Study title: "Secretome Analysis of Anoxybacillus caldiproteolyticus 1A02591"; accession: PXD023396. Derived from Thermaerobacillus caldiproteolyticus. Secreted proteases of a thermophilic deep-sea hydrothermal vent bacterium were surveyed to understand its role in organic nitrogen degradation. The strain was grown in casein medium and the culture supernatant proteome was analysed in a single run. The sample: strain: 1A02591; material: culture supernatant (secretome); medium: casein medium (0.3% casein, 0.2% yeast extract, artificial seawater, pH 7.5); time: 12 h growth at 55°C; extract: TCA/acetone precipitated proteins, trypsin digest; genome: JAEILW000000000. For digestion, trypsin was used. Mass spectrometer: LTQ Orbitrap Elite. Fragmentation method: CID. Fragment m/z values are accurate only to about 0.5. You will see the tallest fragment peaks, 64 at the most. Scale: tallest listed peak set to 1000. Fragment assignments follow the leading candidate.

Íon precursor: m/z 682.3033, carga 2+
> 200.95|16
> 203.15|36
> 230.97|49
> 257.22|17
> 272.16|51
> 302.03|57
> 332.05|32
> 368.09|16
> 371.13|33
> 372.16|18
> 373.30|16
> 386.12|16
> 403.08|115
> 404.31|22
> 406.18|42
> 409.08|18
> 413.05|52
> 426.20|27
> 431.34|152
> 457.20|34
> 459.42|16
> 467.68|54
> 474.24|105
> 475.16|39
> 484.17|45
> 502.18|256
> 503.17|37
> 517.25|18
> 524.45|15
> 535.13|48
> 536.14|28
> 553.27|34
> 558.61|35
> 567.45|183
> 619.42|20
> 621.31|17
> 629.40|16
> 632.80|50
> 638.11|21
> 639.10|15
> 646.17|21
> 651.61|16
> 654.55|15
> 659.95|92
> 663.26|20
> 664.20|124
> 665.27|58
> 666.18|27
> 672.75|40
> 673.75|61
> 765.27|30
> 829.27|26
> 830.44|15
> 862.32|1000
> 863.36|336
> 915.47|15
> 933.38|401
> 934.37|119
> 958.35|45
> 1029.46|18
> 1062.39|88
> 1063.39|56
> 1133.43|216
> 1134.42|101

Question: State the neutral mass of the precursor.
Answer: M = (m/z − 1.00728) × 2 = 1362.592 Da.

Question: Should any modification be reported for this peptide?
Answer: Yes, the following: carbamidomethylation on C11.

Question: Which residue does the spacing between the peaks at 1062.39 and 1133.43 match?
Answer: The peaks are 71.04 apart, matching alanine (A) with residue mass 71.04.

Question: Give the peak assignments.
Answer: {"406.18": "y3", "535.13": "y4", "664.20": "y5", "765.27": "y6", "862.32": "y7", "933.38": "y8", "1062.39": "y9", "1133.43": "y10", "567.45": "y10²⁺", "632.80": "y11²⁺", "230.97": "b2", "302.03": "b3", "502.18": "b5", "829.27": "b8", "958.35": "b9", "646.17": "y5-H2O", "413.05": "b4-H2O", "484.17": "b5-H2O", "203.15": "a2", "403.08": "a4", "474.24": "a5", "431.34": "b4 or y7²⁺", "503.17": "b5 13C", "665.27": "y5 13C", "830.44": "b8 13C", "863.36": "y7 13C", "934.37": "y8 13C", "1063.39": "y9 13C", "1134.42": "y10 13C"}

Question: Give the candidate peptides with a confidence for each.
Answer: VMAEAPTEEAC[+57.0215]R (99%)

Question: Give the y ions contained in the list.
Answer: y3, y4, y5, y6, y7, y8, y9, y10 and y11.

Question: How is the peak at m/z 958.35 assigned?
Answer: m/z 958.35 is labelled b9, which refers to the first 9 residues (VMAEAPTEE), charge 1+.

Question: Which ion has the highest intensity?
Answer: It is y7 at m/z 862.32: the last 7 residues (PTEEACR), charge 1+.